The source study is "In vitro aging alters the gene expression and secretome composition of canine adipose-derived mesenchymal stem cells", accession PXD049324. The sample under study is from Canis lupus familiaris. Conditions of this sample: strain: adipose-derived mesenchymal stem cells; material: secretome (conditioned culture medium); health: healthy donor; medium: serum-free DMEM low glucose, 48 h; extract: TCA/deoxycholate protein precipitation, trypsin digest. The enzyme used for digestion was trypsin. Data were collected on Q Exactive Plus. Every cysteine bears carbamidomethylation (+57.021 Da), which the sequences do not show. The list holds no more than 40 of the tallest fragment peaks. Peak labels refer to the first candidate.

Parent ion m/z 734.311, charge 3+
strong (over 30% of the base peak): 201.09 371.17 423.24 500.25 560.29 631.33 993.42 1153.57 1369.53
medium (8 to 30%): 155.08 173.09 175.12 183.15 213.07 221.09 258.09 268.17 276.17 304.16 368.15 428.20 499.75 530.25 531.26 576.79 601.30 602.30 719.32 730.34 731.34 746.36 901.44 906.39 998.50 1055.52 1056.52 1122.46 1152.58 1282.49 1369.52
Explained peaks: y1 175.12, int GY 221.09, b2 258.09, int PIG 268.17, y2 276.17, b3 371.17, y3 423.24, b4 428.20, y4 560.29, y5 631.33, b7 719.32, y6 746.36, y7 906.39, y8 993.42, y9 1122.46, y10 1282.49, y11 1369.53
Interpretation: CPIGYAGLSCESCDAHFTR
Confidence: 99%
Formula: C91H137N27O31S3
Theoretical neutral mass: 2199.9136 Da
Bonds covered: 15 of 18
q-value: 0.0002
Residues whose order the peaks leave open: C1-P2, Y5-G7